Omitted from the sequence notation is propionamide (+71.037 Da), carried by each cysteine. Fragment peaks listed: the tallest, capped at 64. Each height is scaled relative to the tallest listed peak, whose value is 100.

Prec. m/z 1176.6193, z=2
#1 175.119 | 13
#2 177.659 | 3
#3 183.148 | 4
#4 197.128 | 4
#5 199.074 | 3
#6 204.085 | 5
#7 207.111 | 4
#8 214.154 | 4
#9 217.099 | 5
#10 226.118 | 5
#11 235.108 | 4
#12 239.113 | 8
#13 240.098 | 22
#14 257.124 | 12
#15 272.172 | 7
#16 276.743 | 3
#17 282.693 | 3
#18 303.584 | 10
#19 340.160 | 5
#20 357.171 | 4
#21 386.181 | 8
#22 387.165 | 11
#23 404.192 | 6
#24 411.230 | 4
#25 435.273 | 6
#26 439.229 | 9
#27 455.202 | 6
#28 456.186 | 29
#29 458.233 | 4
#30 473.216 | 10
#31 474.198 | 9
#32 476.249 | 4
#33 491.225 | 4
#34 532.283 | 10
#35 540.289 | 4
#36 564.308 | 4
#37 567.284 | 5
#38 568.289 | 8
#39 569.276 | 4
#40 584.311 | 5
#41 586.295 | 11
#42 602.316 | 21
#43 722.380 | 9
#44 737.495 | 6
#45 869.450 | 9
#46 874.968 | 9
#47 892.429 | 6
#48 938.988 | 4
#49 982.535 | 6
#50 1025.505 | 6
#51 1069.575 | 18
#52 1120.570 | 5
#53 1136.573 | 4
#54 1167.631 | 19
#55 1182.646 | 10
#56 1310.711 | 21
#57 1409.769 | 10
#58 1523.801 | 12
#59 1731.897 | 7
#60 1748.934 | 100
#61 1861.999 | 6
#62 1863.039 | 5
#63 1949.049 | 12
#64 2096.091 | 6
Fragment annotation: y1 +R = 175.119, y3 +FL = 435.273, y4 +E = 564.308, y6 +SA = 722.380, y7 +F = 869.450, y8 +L = 982.535, y9 +S = 1069.575, y10 +L = 1182.646, y11 +Q = 1310.711, y12 +V = 1409.769, y13 +N = 1523.801, y15 +PQ = 1748.934, y15++ = 874.968, y16 +L = 1861.999, y17 +S = 1949.049, y18 +F = 2096.091, b2 +QQ = 257.124, b3 +F = 404.192, b4 +S = 491.225, y15-NH3 = 1731.897, b2-H2O = 239.113, b2-NH3 = 240.098, b3-H2O = 386.181, b3-NH3 = 387.165, b4-H2O = 473.216, b4-NH3 = 474.198, b5-H2O = 586.295, b9-NH3 = 1025.505, precursor-H2O++ = 1167.631, int. FS-CO = 207.111, int. FS-H2O = 217.099, int. PQ = 226.118, int. FS = 235.108, int. PQN = 340.160, int. PQNV = 439.229, int. QFSL = 476.249, int. PQNVQ = 567.284
Candidate peptides: {"QQFSLPQNVQLSLFSAEFLR": "99%"}
PTMs: none
Chemical formula: C108H166N28O31
Calculated mass: 2351.2274 Da
Error: -1.4 ppm
Matched intensity: 71%
Bond coverage: 15 of 19
Protein: FAD-dependent oxidoreductase domain-containing protein 1 (FOXRED1, Q5EA45)
Protein positions: 117-136
Taxon: Bos taurus
Measured neutral mass: 2351.224 Da
Order not fixed by the main ion series: P6-Q7, S15-A16, F18-L19

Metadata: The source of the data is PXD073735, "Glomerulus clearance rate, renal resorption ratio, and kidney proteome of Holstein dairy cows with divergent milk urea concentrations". Organism: Bos taurus. Conditions of this sample: strain: German Holstein; material: kidney cortex and medulla; medium: total mixed ration, 15% crude protein. Enzymatic digestion was performed using trypsin. Spectra were acquired on Q Exactive HF.